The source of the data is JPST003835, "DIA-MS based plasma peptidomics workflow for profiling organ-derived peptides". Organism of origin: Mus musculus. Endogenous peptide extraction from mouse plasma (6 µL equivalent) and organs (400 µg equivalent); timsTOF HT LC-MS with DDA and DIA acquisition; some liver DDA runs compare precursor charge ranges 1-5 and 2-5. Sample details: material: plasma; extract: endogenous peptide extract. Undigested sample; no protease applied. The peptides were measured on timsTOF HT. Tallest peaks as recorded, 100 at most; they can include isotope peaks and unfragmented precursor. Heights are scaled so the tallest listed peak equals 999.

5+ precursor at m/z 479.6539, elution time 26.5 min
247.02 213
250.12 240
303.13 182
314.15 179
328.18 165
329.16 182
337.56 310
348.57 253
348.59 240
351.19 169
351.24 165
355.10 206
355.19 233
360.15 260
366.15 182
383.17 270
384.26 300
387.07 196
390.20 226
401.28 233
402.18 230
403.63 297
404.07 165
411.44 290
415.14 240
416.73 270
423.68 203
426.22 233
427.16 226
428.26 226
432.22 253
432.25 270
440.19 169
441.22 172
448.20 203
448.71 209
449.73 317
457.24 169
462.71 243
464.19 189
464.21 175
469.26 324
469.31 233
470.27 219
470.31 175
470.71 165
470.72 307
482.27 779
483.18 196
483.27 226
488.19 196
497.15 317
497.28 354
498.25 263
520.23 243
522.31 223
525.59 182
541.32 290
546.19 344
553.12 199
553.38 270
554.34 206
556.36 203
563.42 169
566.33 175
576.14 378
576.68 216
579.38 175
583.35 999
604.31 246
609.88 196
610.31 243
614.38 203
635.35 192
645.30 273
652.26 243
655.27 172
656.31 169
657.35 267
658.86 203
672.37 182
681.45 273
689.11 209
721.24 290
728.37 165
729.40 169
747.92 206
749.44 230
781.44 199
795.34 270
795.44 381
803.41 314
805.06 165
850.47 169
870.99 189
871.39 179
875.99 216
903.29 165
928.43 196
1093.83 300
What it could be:
* IFEEHSQSPLFVGKVVDPTHK, very likely, 90%
PTMs: none
Chemical formula: C110H168N28O32
Calculated monoisotopic mass: 2393.2379 Da
Cleavages seen: 5 of 20
Species: Mus musculus
Observed mass: 2393.233 Da
What each peak is: 482.27 y4, 795.44 y7, 390.20 b3, 483.27 y4 isotope, 871.39 b7, 656.31 b5, 470.71 b8-H2O++